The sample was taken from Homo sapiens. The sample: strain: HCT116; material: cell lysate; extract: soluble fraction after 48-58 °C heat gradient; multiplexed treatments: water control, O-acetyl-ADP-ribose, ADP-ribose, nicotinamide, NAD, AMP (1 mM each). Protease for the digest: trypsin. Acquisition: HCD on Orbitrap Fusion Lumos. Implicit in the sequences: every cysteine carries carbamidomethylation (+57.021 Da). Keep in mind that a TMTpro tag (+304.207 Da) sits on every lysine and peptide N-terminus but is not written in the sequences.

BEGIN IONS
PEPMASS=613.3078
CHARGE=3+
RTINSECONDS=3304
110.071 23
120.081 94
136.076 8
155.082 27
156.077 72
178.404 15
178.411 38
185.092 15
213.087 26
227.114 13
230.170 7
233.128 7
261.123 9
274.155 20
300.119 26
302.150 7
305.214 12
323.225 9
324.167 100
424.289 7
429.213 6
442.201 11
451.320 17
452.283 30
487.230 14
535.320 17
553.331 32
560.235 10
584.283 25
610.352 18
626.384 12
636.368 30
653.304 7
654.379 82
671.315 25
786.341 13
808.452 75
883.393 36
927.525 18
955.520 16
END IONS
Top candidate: FTTPGFPDSPYPAH
Reliability: 0.99
Competing matches: none
Mods: only the fixed ones | Elemental formula: C81[13C]7H121N17[15N]2O24 | Mass error: +0.5 ppm | Matched intensity: 88% | Bonds covered: 12 of 13 | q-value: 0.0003 | Protein: Suppressor of tumorigenicity 14 protein (ST14, Q9Y5Y6) | Protein positions: 228-241 | Taxon: Homo sapiens | Neutral mass: 1836.902 Da | Order not shown by the fragments: P4-G5
Fragment matches: 324.167 (y3); 120.081 (immonium F); 654.379 (b3); 808.452 (b5); 156.077 (y1); 883.393 (y8); 553.331 (b2); 636.368 (b3-H2O); 452.283 (b1); 155.082 (int(PG)); 213.087 (int(PD)); 300.119 (int(PDS)); 671.315 (y6); 584.283 (y5); 110.071 (immonium H); 927.525 (a6); 535.320 (b2-H2O); 955.520 (b6); 185.092 (int(SP)); 487.230 (y4); 786.341 (y7); 227.114 (y2); 626.384 (a3); 305.214 (whole tag); 442.201 (y8(2+)); 560.235 (int(PDSPY)); 261.123 (int(PY)); 136.076 (immonium Y); 302.150 (int(PGF)); 424.289 (a1); 233.128 (int(PY-CO)); 653.304 (y6-H2O); 429.213 (int(PYPA))